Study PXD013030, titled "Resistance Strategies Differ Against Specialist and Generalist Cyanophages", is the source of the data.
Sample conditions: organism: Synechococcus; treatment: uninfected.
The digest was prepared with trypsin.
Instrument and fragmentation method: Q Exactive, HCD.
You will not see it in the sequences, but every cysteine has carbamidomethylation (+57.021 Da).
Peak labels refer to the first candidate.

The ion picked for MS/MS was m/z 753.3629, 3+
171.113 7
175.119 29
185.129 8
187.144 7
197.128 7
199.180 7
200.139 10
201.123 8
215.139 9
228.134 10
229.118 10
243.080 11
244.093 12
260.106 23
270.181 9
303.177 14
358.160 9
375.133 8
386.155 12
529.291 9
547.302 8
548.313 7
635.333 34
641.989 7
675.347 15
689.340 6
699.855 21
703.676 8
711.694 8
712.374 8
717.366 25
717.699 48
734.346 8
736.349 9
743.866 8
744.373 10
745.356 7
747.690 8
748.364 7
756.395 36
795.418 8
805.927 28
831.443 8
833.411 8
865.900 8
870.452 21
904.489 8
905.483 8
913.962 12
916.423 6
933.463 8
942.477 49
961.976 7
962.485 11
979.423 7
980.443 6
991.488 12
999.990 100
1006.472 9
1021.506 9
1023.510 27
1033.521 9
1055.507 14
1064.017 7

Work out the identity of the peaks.
y(1) 175.119, y(2) 303.177, y(8)(2+) 529.291, y(10)(2+) 635.333, y(11)(2+) 699.855, y(12)(2+) 756.395, y(13)(2+) 805.927, y(14)(2+) 870.452, y(15)(2+) 913.962, y(16)(2+) 942.477, y(17)(2+) 999.990, y(18)(2+) 1064.017, b(2) 260.106, b(3) 375.133, y(16)-H2O(2+) 933.463, y(18)-NH3(2+) 1055.507, b(2)-NH3 243.080, parent-NH3(3+) 747.690, int EV-CO 201.123, int EV 229.118, int QD 244.093

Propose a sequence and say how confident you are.
MQDGSEVLEPDENRLLEQR, probability 99%

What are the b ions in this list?
b2 and b3.

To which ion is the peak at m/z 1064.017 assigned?
m/z: 1064.017 | Ion: y(18)(2+) | Description: the last 18 residues (QDGSEVLEPDENRLLEQR), charge 2+